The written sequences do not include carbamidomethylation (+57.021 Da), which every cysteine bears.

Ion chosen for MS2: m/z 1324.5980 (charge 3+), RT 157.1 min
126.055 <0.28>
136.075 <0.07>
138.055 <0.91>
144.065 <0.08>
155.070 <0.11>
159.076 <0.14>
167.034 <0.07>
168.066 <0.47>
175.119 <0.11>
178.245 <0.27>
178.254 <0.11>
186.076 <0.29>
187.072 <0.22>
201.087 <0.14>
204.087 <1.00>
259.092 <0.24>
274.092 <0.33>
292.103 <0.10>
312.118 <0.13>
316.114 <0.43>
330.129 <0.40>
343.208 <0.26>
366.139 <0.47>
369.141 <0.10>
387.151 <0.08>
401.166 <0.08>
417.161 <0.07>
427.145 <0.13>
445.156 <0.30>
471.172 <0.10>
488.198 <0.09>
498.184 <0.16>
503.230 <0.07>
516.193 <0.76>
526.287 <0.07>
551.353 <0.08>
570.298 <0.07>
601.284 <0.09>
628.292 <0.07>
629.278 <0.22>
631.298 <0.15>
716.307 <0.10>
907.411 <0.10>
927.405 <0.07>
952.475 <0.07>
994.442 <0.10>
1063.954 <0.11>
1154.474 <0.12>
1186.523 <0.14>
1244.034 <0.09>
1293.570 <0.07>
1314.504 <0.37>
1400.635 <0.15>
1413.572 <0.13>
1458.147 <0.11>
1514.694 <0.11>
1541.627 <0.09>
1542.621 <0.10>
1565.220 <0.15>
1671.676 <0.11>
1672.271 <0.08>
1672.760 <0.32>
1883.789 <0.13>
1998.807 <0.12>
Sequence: DAEEAISQTIDTIVDMIKN[+0.9840]NVEQVCCSFECQPAR (prob. 65%); else DAEEAISQTIDTIVDMIKNN[+0.9840]VEQVCCSFECQPAR (prob. 15%); else DAEEAISQTIDTIVDMIKNNVEQ[+0.9840]VCCSFECQPAR (prob. 15%)
Positional isomers that this scan does not fully resolve.
Marked peaks (best match):
159.08,a2
175.12,y1
187.07,b2
312.12,int AEE-H2O
316.11,b3
330.13,int AEE
343.21,y3
401.17,int AEEA
417.16,a4
427.15,b4-H2O
445.16,b4
488.20,a5
498.18,b5-H2O
516.19,b5
601.28,a6
629.28,b6
631.30,y5
716.31,b7
907.41,y7
927.41,b9-H2O
994.44,y8
1063.95,y17++
1154.47,y9
1314.50,y10
1413.57,y11
1541.63,y12
1542.62,y12 M+1
1672.27,y28++
1883.79,y15
1998.81,y16

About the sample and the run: Sample organism: Homo sapiens. Peptides were produced with trypsin as the protease. Spectra from Orbitrap Fusion Lumos, fragmentation method HCD.